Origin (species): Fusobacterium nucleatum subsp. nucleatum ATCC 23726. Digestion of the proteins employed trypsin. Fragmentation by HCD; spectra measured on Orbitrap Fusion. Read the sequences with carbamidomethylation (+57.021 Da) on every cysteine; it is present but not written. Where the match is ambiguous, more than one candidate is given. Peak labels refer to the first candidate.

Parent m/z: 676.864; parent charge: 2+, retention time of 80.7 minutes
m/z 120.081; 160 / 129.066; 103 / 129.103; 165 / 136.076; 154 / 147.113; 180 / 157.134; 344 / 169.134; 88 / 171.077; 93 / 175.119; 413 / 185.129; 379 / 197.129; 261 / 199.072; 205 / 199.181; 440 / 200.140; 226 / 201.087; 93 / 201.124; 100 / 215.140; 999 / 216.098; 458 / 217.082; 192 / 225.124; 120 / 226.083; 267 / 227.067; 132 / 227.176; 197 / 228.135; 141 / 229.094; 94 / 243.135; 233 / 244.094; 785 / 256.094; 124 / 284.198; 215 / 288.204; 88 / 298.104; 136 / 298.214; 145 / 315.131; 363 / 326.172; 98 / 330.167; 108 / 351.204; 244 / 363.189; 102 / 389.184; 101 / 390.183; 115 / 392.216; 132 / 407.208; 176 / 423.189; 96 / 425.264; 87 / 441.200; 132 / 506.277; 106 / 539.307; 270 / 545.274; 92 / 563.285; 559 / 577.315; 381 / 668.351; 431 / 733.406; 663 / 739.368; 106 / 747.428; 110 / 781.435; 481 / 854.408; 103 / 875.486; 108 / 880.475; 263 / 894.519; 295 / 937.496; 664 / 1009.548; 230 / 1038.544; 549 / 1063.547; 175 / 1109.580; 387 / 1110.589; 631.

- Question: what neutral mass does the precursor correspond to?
  1351.713 Da, where the mass equals 2 times (m/z − 1.00728).

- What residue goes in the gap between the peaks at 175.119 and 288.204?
  Subtraction gives 113.085, which matches the residue mass of leucine or isoleucine (L/I) (113.084).

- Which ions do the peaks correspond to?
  {"175.119": "y1", "215.140": "a2", "225.124": "b2-H2O", "243.135": "b2", "288.204": "y2", "326.172": "b3-H2O", "330.167": "int(ITD)", "425.264": "y3", "441.200": "b4-H2O", "539.307": "y4", "668.351": "y5", "781.435": "y6", "894.519": "y7", "1009.548": "y8", "1110.589": "y9"}

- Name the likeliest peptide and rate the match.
  EITDLLENHIR [99%]

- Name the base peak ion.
  The signal at m/z 215.140 is annotated a2: the first 2 residues (EI), charge 1+, minus CO.